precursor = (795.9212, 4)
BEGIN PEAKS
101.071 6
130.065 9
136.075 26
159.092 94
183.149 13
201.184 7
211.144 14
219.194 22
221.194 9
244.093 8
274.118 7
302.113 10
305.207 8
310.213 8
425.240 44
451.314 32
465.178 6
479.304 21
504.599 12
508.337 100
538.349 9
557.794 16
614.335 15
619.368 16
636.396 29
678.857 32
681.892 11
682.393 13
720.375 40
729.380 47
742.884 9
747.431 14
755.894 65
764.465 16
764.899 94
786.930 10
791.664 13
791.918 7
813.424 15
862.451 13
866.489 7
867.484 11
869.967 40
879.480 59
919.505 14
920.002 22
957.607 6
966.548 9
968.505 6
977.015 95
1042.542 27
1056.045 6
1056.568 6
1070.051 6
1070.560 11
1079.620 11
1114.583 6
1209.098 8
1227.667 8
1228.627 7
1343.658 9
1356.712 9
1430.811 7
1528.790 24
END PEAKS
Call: [+304.2054]-RFETFELETAPIVDWYDQQGK[+304.2054] (very strong, 99%)
Elemental formula: C132[13C]14H218N34[15N]2O43; Cleavages seen: 15 of 20; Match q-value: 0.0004; Protein match: UMP-CMP kinase (PTTT1_LOCUS30434, A0A8J9SBY4); Position in protein: 201-221; Order taken from the database: R1-E6
Explained peaks:
BEGIN PEAKS
101.071 6 = immonium Q
130.065 9 = unknown
136.075 26 = immonium Y
159.092 94 = immonium W
183.149 13 = internal PI-CO
201.184 7 = unknown
211.144 14 = internal PI
219.194 22 = unknown
221.194 9 = unknown
244.093 8 = internal DQ
274.118 7 = internal DW-CO
302.113 10 = internal DW
305.207 8 = unknown
310.213 8 = internal PIV
425.240 44 = internal PIVD
451.314 32 = y1
465.178 6 = internal DWY
479.304 21 = unknown
504.599 12 = unknown
508.337 100 = y2
538.349 9 = unknown
557.794 16 = b6++
614.335 15 = b7++
619.368 16 = y3-NH3
636.396 29 = y3
678.857 32 = b8++
681.892 11 = unknown
682.393 13 = unknown
720.375 40 = b9-H2O++
729.380 47 = b9++
742.884 9 = unknown
747.431 14 = y4-NH3
755.894 65 = b10-H2O++
764.465 16 = unknown
764.899 94 = b10++
786.930 10 = unknown
791.664 13 = parent-NH3++++
791.918 7 = parent-NH3++++ iso1
813.424 15 = b11++
862.451 13 = y12++
866.489 7 = unknown
867.484 11 = unknown
869.967 40 = b12++
879.480 59 = y5
919.505 14 = b13++
920.002 22 = b13++ iso1
957.607 6 = unknown
966.548 9 = unknown
968.505 6 = b5-NH3
977.015 95 = b14++
1042.542 27 = y6
1056.045 6 = unknown
1056.568 6 = unknown
1070.051 6 = b15++
1070.560 11 = b15++ iso1
1079.620 11 = unknown
1114.583 6 = b6
1209.098 8 = b17++
1227.667 8 = b7
1228.627 7 = y7
1343.658 9 = y8
1356.712 9 = b8
1430.811 7 = unknown
1528.790 24 = b10
END PEAKS

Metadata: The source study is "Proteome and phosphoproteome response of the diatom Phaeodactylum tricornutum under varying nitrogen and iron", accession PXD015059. Source organism: Phaeodactylum tricornutum. The sample: material: cells. The proteins underwent trypsin digestion. The instrument was LTQ Orbitrap Velos.